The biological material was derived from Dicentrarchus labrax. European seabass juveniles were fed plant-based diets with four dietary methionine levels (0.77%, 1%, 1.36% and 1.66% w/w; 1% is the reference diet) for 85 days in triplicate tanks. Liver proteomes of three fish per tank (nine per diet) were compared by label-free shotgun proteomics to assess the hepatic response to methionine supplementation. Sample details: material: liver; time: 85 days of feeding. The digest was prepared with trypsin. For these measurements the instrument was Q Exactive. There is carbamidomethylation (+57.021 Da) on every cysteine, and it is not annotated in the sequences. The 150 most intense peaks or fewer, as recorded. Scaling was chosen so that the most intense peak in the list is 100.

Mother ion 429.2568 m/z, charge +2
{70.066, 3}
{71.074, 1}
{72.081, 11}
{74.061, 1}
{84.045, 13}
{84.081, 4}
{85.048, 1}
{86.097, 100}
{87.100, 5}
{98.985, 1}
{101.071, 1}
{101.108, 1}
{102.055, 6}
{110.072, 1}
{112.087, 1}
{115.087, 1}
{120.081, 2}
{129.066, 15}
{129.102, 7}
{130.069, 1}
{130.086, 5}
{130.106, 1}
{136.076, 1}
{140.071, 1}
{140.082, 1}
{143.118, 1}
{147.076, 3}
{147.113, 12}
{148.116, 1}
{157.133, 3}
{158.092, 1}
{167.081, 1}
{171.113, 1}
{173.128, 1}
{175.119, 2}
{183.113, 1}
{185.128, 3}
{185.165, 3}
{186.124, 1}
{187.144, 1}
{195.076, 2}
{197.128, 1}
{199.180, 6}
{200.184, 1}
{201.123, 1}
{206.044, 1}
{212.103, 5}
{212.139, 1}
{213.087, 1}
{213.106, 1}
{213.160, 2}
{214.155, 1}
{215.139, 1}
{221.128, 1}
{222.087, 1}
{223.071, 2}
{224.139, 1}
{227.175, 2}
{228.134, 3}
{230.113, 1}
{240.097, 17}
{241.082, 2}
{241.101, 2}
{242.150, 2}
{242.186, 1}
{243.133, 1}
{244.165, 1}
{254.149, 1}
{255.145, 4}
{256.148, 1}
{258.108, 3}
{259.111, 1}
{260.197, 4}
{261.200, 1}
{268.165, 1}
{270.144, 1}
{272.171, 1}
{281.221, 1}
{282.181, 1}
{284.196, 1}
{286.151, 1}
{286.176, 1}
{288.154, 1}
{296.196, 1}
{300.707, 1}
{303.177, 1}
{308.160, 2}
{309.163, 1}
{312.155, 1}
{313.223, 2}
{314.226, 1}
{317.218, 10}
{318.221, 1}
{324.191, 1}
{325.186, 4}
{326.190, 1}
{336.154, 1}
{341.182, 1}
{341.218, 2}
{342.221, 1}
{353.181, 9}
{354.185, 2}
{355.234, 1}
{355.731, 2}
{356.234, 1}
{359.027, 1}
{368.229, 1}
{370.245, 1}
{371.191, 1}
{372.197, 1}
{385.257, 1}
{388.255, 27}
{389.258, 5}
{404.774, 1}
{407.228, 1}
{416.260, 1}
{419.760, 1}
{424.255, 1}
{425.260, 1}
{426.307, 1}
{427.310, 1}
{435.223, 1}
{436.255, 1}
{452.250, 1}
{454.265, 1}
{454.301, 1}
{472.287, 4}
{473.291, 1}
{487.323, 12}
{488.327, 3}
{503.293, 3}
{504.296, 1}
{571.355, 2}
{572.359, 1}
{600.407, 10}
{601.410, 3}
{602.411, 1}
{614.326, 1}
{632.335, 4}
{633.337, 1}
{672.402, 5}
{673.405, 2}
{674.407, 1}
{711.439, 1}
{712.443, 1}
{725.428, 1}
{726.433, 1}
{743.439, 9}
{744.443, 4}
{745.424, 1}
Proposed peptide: EQLVAGLK
Confidence: 0.99
PTMs: none; Formula: C38H68N10O12; Precursor error: -3.2 ppm; Intensity explained: 72%; Taxon: Dicentrarchus labrax; Order not fixed by the main ion series: E1-Q2
What each peak is: 147.11 y1 +K; 260.20 y2 +L; 317.22 y3 +G; 388.26 y4 +A; 487.32 y5 +V; 244.17 y5++; 600.41 y6 +L; 300.71 y6++; 258.11 b2 +EQ; 371.19 b3 +L; 129.10 y1-H2O; 130.09 y1-NH3; 242.19 y2-H2O; 370.25 y4-H2O; 711.44 y7-NH3; 240.10 b2-H2O; 241.08 b2-NH3; 353.18 b3-H2O; 452.25 b4-H2O; 102.06 a1; 230.11 a2; 129.07 internal-AG; 143.12 internal-VA-CO; 171.11 internal-VA; 185.17 internal-LV-CO; 213.16 internal-LV; 214.16 internal-QL-CO; 228.13 internal-VAG; 242.15 internal-QL; 284.20 internal-LVA; 341.22 internal-QLV; 72.08 V immonium; 84.05 E-H2O immonium; 84.08 K-NH3 immonium; 86.10 L/I immonium; 101.07 Q immonium; 101.11 K immonium; 85.05 E-H2O immonium iso1; 87.10 L/I immonium iso1; 130.07 internal-AG iso1; 130.11 y1-H2O iso1; 148.12 y1 iso1; 241.10 b2-H2O iso1; 259.11 b2 iso1; 261.20 y2 iso1; 318.22 y3 iso1; 342.22 internal-QLV iso1; 354.19 b3-H2O iso1; 389.26 y4 iso1; 488.33 y5 iso1; 601.41 y6 iso1; 602.41 y6 iso2; 712.44 y7-NH3 iso1